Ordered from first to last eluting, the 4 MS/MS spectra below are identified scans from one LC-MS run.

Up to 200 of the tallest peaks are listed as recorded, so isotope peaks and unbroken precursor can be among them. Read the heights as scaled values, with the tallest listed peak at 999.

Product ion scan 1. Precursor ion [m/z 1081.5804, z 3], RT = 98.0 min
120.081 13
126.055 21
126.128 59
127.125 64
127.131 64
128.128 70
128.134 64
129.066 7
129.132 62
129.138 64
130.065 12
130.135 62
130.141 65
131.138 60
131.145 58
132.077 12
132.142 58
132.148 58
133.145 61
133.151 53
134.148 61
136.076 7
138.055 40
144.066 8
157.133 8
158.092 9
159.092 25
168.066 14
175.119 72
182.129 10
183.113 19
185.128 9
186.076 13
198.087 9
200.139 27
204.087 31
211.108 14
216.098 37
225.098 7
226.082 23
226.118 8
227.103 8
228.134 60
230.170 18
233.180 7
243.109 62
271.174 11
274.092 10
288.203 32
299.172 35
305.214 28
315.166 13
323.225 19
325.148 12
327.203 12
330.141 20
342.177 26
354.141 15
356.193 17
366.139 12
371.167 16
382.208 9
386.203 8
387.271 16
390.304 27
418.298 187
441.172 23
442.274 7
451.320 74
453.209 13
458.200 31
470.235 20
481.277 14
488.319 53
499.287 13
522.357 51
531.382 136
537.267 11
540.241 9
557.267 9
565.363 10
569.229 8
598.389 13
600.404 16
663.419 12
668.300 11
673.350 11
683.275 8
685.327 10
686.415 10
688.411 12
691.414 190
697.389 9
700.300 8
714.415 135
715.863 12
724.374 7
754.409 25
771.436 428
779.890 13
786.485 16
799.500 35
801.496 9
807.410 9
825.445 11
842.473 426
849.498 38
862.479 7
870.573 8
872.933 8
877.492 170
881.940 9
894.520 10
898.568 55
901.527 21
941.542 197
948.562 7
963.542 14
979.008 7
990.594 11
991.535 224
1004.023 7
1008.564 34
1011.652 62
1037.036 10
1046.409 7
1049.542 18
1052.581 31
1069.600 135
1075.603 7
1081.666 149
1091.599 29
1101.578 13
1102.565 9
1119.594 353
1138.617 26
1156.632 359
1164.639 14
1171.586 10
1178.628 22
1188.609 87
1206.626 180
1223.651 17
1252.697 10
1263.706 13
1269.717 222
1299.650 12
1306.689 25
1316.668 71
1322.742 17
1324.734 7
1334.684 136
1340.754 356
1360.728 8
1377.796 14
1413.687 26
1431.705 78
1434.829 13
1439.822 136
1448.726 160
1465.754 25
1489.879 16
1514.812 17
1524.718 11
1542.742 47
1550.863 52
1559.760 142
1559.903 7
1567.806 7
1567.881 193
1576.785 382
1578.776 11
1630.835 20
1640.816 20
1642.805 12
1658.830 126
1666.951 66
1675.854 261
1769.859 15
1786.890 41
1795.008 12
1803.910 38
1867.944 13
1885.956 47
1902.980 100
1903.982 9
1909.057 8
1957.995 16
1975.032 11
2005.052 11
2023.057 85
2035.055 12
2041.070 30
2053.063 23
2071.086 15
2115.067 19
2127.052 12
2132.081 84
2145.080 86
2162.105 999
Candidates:
1) (+304.21)-LLC(+57.02)WNQSQNQVQVALSQVAGPETVLR	99%
Assignments: {"771.44": "y7", "842.47": "y8", "1576.79": "b10", "1156.63": "y11", "1340.75": "y13", "1119.59": "b6", "1675.85": "b11", "991.54": "b5", "1269.72": "y12", "941.54": "y9", "1567.88": "y15", "691.41": "b3", "418.30": "b1", "1206.63": "b7", "877.49": "b4", "1448.73": "b9", "1559.76": "b10-NH3", "531.38": "b2", "1334.68": "b8", "1439.82": "y14", "1069.60": "y10", "714.42": "y6", "1658.83": "b11-NH3", "1902.98": "b13", "1188.61": "b7-H2O", "1431.71": "b9-NH3", "175.12": "y1", "1316.67": "b8-H2O", "128.13": "reporter ion", "1666.95": "y16", "130.14": "reporter ion", "127.13": "reporter ion", "128.13": "reporter ion", "127.13": "reporter ion", "129.14": "reporter ion", "129.13": "reporter ion", "243.11": "int. NQ", "130.14": "reporter ion", "133.15": "reporter ion", "134.15": "reporter ion", "131.14": "reporter ion", "228.13": "int. QV", "126.13": "reporter ion", "131.15": "reporter ion", "132.14": "reporter ion", "132.15": "reporter ion", "133.15": "reporter ion", "488.32": "y4", "1550.86": "y15-NH3", "1885.96": "b13-NH3", "1786.89": "b12-NH3", "1803.91": "b12", "849.50": "a4", "216.10": "int. QS", "299.17": "int. QVA", "288.20": "y2", "458.20": "int. NQSQ", "1052.58": "y10-NH3", "1091.60": "a6", "305.21": "cleaved tag", "200.14": "int. QV-CO", "390.30": "a1", "342.18": "int. NQV", "1138.62": "y11-H2O", "1306.69": "a8", "754.41": "y7-NH3", "159.09": "imm. W", "1178.63": "a7", "330.14": "int. NQS", "470.24": "int. QNQV", "356.19": "int. QVQ", "1322.74": "y13-H2O", "387.27": "y3", "371.17": "int. QNQ", "963.54": "a5", "1101.58": "b6-H2O", "315.17": "int. SQV", "1795.01": "y17", "327.20": "int. VQV", "663.42": "a3", "271.17": "y2-NH3", "825.45": "y8-NH3", "1252.70": "y12-NH3", "697.39": "y6-NH3", "1903.98": "b13 iso1", "1102.57": "b6-NH3", "198.09": "int. QS-H2O", "158.09": "y1-NH3", "185.13": "int. AL", "386.20": "int. SQVA", "227.10": "int. PE", "226.12": "int. AGP", "157.13": "int. AL-CO", "1909.06": "y18", "129.07": "int. AG"}

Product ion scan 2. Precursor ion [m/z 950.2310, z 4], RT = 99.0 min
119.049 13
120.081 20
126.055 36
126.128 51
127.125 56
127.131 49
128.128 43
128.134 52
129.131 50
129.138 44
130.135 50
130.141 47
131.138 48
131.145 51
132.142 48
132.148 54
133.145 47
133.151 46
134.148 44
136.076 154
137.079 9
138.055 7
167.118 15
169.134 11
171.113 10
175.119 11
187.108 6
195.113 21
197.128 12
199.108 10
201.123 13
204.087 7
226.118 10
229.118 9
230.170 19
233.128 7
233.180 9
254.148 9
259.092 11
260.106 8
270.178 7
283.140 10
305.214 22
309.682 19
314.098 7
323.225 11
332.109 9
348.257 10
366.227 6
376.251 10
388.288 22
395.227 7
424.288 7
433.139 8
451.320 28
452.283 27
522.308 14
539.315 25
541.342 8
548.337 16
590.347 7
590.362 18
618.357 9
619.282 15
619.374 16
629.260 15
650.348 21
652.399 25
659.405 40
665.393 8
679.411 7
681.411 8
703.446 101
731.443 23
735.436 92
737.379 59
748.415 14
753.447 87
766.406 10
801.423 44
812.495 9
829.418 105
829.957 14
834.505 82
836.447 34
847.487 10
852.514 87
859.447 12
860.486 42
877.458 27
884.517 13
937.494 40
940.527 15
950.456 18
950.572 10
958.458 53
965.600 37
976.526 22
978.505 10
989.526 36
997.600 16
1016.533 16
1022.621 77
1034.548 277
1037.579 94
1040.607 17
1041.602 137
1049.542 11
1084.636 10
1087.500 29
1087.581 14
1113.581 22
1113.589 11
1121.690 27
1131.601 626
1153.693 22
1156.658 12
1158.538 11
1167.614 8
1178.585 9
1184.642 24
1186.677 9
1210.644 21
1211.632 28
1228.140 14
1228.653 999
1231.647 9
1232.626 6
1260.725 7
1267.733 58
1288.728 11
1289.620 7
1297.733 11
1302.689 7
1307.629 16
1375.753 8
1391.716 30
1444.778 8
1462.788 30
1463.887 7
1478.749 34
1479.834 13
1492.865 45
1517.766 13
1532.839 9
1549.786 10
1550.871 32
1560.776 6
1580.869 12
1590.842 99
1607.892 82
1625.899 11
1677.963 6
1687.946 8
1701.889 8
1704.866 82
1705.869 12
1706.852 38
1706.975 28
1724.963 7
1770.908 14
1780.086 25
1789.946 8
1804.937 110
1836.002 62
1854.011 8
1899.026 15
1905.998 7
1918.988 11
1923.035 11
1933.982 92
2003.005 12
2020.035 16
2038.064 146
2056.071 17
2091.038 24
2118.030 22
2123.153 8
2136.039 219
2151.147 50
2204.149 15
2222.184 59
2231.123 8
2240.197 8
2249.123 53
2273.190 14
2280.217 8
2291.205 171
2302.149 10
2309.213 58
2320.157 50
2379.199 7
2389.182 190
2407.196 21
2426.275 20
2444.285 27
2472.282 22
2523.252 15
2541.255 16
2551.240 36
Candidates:
1) (+304.21)-FS(+79.97)PIEEAK(+304.21)DVESDLASYPPPTVSSSLTSR	95%
Assignments: {"1228.65": "y12", "1131.60": "y11", "1034.55": "y10", "2136.04": "b13", "2389.18": "b16-H2O", "136.08": "imm. Y", "2038.06": "b13-H3PO4", "1804.94": "b10", "829.42": "b4", "1590.84": "b8", "1933.98": "b11", "1607.89": "b9-H3PO4", "1836.00": "b11-H3PO4", "737.38": "y7", "2222.18": "b15-H3PO4", "2309.21": "b16-H3PO4", "127.13": "reporter ion", "132.15": "reporter ion", "2249.12": "b14", "958.46": "b5", "128.13": "reporter ion", "131.15": "reporter ion", "126.13": "reporter ion", "2151.15": "b14-H3PO4", "130.14": "reporter ion", "2320.16": "b15", "129.13": "reporter ion", "127.13": "reporter ion", "131.14": "reporter ion", "132.14": "reporter ion", "133.15": "reporter ion", "130.14": "reporter ion", "133.15": "reporter ion", "1492.87": "b8-H3PO4", "129.14": "reporter ion", "801.42": "a4", "134.15": "reporter ion", "128.13": "reporter ion", "860.49": "b5-H3PO4", "937.49": "y9", "989.53": "b6-H3PO4", "836.45": "y8", "1478.75": "y14", "1391.72": "y13", "1087.50": "b6", "1706.98": "b10-H3PO4", "1211.63": "y12-NH3", "452.28": "b1", "731.44": "b4-H3PO4", "2118.03": "b13-H2O", "305.21": "cleaved tag", "2472.28": "b17-H3PO4", "1113.58": "y11-H2O", "1210.64": "y12-H2O", "2407.20": "b16", "195.11": "int. PP", "650.35": "y6", "120.08": "imm. F", "1016.53": "y10-H2O", "548.34": "int. K(+304.21)D", "619.37": "int. AK(+304.21)D", "619.28": "b2", "167.12": "int. PP-CO", "748.42": "int. EAK(+304.21)D", "201.12": "int. TV", "2003.01": "b12-H2O", "1923.04": "b12-H3PO4", "175.12": "y1", "1158.54": "b7", "259.09": "int. EE", "199.11": "int. PT", "171.11": "int. PT-CO", "2302.15": "b15-H2O", "1549.79": "y15", "229.12": "int. VE", "618.36": "b3-H3PO4", "137.08": "imm. Y iso1", "332.11": "int. ESD", "2231.12": "b14-H2O", "395.23": "int. PPTV", "2379.20": "a16", "314.10": "int. ESD-H2O", "424.29": "a1", "187.11": "int. VS"}

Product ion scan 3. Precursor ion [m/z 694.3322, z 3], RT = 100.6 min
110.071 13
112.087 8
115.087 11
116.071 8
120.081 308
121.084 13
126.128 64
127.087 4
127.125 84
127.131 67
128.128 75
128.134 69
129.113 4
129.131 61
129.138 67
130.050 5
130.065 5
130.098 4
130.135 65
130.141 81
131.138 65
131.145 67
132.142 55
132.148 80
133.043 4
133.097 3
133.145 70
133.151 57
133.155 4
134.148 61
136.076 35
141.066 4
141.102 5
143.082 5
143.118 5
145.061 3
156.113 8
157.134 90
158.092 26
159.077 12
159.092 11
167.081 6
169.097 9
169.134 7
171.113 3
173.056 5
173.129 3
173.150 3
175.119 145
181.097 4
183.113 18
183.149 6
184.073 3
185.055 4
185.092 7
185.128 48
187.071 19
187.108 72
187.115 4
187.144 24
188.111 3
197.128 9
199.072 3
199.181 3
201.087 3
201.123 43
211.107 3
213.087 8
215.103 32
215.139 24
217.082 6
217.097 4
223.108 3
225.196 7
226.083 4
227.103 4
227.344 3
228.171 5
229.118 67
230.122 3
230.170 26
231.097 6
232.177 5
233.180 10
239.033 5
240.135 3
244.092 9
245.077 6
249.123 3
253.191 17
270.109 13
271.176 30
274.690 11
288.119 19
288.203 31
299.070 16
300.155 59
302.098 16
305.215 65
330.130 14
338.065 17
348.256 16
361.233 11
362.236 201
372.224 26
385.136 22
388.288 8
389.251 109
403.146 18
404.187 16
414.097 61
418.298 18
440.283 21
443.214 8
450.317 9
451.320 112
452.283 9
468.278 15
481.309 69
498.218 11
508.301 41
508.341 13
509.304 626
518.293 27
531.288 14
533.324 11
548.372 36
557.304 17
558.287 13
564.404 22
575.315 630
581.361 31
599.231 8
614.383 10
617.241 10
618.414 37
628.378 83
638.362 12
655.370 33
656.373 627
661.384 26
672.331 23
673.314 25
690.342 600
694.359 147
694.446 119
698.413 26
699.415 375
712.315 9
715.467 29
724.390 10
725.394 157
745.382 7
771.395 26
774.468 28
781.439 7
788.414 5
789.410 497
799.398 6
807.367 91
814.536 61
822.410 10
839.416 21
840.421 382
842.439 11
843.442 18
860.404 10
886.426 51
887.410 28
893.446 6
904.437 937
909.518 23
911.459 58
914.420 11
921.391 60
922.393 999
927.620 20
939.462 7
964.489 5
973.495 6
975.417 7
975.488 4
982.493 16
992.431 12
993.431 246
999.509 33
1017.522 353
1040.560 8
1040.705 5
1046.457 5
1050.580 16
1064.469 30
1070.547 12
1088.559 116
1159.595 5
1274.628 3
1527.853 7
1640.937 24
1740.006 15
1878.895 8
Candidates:
1) (+304.21)-GFFC(+47.98)DAALDVDGETLR	90%
Assignments: {"922.39": "b5", "904.44": "y8", "575.32": "y5", "656.37": "b3", "509.30": "b2", "690.34": "y6", "789.41": "y7", "1017.52": "y9", "120.08": "imm. F", "993.43": "b6", "362.24": "b1", "175.12": "y1", "1088.56": "y10", "389.25": "y3", "807.37": "b4", "157.13": "int. AL-CO", "127.13": "reporter ion", "628.38": "a3", "130.14": "reporter ion", "132.15": "reporter ion", "128.13": "reporter ion", "187.11": "int. DV-CO", "133.15": "reporter ion", "128.13": "reporter ion", "481.31": "a2", "127.13": "reporter ion", "229.12": "int. LD", "131.15": "reporter ion", "129.14": "reporter ion", "130.14": "reporter ion", "305.22": "cleaved tag", "131.14": "reporter ion", "126.13": "reporter ion", "134.15": "reporter ion", "414.10": "int. FC(+47.98)D", "129.13": "reporter ion", "300.16": "int. ALD", "133.15": "reporter ion", "132.14": "reporter ion", "886.43": "y8-H2O", "185.13": "int. AL", "201.12": "int. LD-CO", "999.51": "y9-H2O", "215.10": "int. DV", "288.20": "y2", "271.18": "y2-NH3", "1064.47": "b7", "887.41": "y8-NH3", "518.29": "y4", "158.09": "y1-NH3", "771.40": "y7-H2O", "372.22": "y3-NH3", "673.31": "y6-NH3", "187.14": "int. TL-CO", "215.14": "int. TL", "672.33": "y6-H2O", "187.07": "int. DA", "288.12": "int. GET", "403.15": "int. DGET", "557.30": "y5-H2O", "338.07": "int. C(+47.98)DA", "299.07": "int. FC(+47.98)", "302.10": "int. DGE", "330.13": "int. DVD", "270.11": "int. GET-H2O", "121.08": "imm. F iso1", "558.29": "y5-NH3", "638.36": "b3-H2O", "1070.55": "y10-H2O", "159.08": "int. DA-CO", "115.09": "int. AA-CO", "197.13": "int. TL-H2O", "443.21": "int. LDVD", "213.09": "int. ET-H2O", "112.09": "imm. R-NH3", "975.42": "b6-H2O", "231.10": "int. ET", "1159.60": "y11", "143.08": "int. AA", "173.06": "int. DG", "1046.46": "b7-H2O", "129.11": "imm. R", "133.16": "reporter ion", "145.06": "int. DG-CO", "230.12": "int. LD iso1", "1274.63": "y12", "188.11": "int. DV-CO iso1"}

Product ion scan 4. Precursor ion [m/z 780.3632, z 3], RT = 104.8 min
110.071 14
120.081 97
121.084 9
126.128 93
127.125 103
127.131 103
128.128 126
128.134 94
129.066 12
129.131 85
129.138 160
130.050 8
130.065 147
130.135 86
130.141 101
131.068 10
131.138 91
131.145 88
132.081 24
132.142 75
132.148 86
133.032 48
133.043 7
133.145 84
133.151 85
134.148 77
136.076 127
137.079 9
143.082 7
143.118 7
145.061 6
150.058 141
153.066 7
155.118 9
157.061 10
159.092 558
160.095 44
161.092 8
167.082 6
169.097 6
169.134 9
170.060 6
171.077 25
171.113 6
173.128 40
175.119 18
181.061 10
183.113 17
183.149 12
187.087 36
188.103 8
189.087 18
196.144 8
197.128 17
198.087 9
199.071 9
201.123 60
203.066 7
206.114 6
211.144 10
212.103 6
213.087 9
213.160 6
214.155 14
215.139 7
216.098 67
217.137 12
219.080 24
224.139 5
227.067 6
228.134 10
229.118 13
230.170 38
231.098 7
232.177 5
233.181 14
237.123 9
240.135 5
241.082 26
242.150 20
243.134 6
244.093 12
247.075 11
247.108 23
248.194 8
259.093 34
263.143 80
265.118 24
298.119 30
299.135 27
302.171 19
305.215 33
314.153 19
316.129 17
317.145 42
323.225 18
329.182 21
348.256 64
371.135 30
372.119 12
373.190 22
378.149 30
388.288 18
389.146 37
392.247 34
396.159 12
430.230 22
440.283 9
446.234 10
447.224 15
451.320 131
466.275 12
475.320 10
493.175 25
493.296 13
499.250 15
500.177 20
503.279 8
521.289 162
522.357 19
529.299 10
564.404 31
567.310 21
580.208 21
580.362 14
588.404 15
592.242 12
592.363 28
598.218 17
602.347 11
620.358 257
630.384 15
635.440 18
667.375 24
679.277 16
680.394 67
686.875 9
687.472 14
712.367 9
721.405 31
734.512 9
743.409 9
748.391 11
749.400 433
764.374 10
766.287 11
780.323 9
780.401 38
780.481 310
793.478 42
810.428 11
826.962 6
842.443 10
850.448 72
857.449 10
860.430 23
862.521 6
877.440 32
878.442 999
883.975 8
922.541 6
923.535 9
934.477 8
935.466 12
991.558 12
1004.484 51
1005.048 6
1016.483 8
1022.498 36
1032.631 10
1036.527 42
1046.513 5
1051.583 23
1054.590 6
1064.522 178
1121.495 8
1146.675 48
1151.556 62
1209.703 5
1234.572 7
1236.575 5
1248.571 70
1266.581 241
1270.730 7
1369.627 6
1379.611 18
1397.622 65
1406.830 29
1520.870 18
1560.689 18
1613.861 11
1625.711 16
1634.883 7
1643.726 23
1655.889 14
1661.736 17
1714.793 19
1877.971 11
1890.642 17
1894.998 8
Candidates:
1) (+304.21)-SEVEEWSDMYTVTSQLM	99%
Assignments: {"878.44": "b5", "159.09": "imm. W", "749.40": "b4", "620.36": "b3", "1266.58": "b8", "1064.52": "b6", "521.29": "b2", "129.14": "reporter ion", "150.06": "y1", "136.08": "imm. Y", "128.13": "reporter ion", "127.13": "reporter ion", "127.13": "reporter ion", "130.14": "reporter ion", "128.13": "reporter ion", "126.13": "reporter ion", "131.14": "reporter ion", "131.15": "reporter ion", "130.14": "reporter ion", "132.15": "reporter ion", "133.15": "reporter ion", "129.13": "reporter ion", "133.15": "reporter ion", "263.14": "y2", "134.15": "reporter ion", "132.14": "reporter ion", "850.45": "a5", "1248.57": "b8-H2O", "216.10": "int. SQ", "1397.62": "b9", "1151.56": "b7", "201.12": "int. TV", "160.10": "imm. W iso1", "317.15": "int. TSQ", "1036.53": "a6", "173.13": "int. TV-CO", "389.15": "int. WSD", "259.09": "int. EE", "392.25": "b1", "305.22": "cleaved tag", "721.41": "a4", "298.12": "int. EW-H2O", "378.15": "int. MYT-H2O", "371.14": "int. WSD-H2O", "592.36": "a3", "299.14": "int. TSQ-H2O", "241.08": "int. EE-H2O", "171.08": "int. TS-H2O", "265.12": "int. YT", "219.08": "int. DM-CO", "860.43": "b5-H2O", "1643.73": "b11-H2O", "247.11": "int. YT-H2O", "373.19": "y3-H2O", "430.23": "int. TSQL", "329.18": "int. SQL", "242.15": "int. QL", "302.17": "int. TVT", "1379.61": "b9-H2O", "1560.69": "b10", "189.09": "int. TS", "1661.74": "b11", "316.13": "int. EW", "183.11": "int. TV-H2O", "214.16": "int. QL-CO", "493.30": "a2", "229.12": "int. EV", "396.16": "int. MYT", "602.35": "b3-H2O", "247.08": "int. DM", "137.08": "imm. Y iso1", "198.09": "int. SQ-H2O", "237.12": "int. YT-CO", "161.09": "int. TS-CO", "503.28": "b2-H2O", "188.10": "int. SQ-CO", "231.10": "int. EE-CO", "203.07": "int. SD", "1369.63": "a9", "1046.51": "b6-H2O"}

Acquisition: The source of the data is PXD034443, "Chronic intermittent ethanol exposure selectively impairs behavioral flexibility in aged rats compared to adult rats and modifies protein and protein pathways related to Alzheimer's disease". Taxonomy: Rattus norvegicus. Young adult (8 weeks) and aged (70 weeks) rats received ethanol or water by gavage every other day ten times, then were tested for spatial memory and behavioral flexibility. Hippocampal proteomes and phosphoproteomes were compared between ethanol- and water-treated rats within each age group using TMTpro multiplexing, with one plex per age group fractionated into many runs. Recorded for this sample: material: hippocampus; time: young adult (8 weeks old at start); tmt mix: ethanol gavage and water gavage rats; fraction: 16. Digestion was done with trypsin. Measurements were performed with Q Exactive HF as the instrument.